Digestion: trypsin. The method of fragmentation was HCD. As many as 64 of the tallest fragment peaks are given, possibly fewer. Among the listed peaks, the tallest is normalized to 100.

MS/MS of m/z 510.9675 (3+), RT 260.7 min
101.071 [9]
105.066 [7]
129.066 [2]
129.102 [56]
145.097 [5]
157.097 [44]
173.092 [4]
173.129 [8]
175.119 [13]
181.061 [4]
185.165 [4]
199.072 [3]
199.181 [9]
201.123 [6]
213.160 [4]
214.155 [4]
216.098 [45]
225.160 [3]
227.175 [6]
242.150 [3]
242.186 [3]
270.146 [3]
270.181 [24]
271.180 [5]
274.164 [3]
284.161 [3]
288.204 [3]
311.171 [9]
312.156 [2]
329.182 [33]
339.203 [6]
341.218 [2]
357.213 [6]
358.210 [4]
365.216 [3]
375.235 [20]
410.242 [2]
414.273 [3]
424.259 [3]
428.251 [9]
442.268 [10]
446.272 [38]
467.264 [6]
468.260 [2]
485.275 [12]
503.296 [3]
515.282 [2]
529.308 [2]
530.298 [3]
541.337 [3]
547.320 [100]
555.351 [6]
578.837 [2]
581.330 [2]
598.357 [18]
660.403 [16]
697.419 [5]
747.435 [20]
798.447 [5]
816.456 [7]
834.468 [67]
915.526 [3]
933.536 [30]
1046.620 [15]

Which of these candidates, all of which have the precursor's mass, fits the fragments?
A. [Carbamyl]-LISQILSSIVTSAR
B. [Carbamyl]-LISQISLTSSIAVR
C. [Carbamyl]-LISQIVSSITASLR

C
Matched b and y ions stand at 9 for A, 9 for B and 17 for C.

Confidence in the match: confident
Explained peaks: 175.119 y1+ | 288.204 y2+ | 375.235 y3+ | 446.272 y4+ | 547.320 y5+ | 274.164 y5++ | 660.403 y6+ | 747.435 y7+ | 834.468 y8+ | 933.536 y9+ | 1046.620 y10+ | 157.097 b1+ | 270.181 b2+ | 357.213 b3+ | 485.275 b4+ | 598.357 b5+ | 697.419 b6+ | 358.210 y3-NH3+ | 529.308 y5-H2O+ | 530.298 y5-NH3+ | 365.216 y7-H2O++ | 816.456 y8-H2O+ | 915.526 y9-H2O+ | 578.837 y11-H2O++ | 339.203 b3-H2O+ | 581.330 b5-NH3+ | 129.102 a1+ | 242.186 a2+ | 145.097 int(TA-CO) | 173.092 int(TA) | 173.129 int(IS-CO) | 185.165 int(IV-CO) | 201.123 int(IS) | 213.160 int(IV) | 214.155 int(QI-CO) | 216.098 int(SQ) | 242.150 int(QI) | 311.171 int(ISQ-H2O) | 329.182 int(ISQ) | 341.218 int(QIV) | 428.251 int(SQIV) | 442.268 int(ISQI) | 101.071 imm Q